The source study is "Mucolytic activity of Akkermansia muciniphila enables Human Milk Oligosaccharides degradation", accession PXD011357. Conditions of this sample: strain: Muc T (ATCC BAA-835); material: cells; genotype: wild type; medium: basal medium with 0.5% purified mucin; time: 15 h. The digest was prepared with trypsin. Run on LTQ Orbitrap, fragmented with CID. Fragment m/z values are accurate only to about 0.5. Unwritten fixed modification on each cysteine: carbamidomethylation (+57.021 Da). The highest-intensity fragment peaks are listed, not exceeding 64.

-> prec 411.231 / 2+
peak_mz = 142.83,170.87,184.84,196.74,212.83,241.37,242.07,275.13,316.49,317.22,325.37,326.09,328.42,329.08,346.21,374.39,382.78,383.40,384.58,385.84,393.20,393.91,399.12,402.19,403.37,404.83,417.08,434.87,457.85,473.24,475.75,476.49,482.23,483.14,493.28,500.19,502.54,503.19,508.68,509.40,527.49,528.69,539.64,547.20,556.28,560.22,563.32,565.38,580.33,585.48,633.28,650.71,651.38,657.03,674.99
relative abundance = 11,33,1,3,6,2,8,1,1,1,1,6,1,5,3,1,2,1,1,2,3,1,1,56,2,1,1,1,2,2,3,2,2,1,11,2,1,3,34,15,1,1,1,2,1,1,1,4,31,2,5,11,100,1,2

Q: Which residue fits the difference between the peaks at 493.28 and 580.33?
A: Difference 87.05, in line with serine (S) (residue mass 87.03).

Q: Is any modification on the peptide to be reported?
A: No reportable modification.

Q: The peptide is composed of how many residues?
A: Its length is 9 residues.

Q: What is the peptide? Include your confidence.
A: GLASFAGAK (confident)

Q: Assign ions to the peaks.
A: 142.83 a2 | 170.87 b2 | 242.07 b3 | 326.09 y7 2+ | 346.21 y4 | 402.19 precursor-H2O 2+ | 493.28 y5 | 547.20 b6 | 580.33 y6 | 633.28 y7-H2O | 651.38 y7

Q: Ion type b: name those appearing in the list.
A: b2, b3 and b6.

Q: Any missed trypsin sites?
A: There are none.

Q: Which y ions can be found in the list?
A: y4, y5, y6 and y7.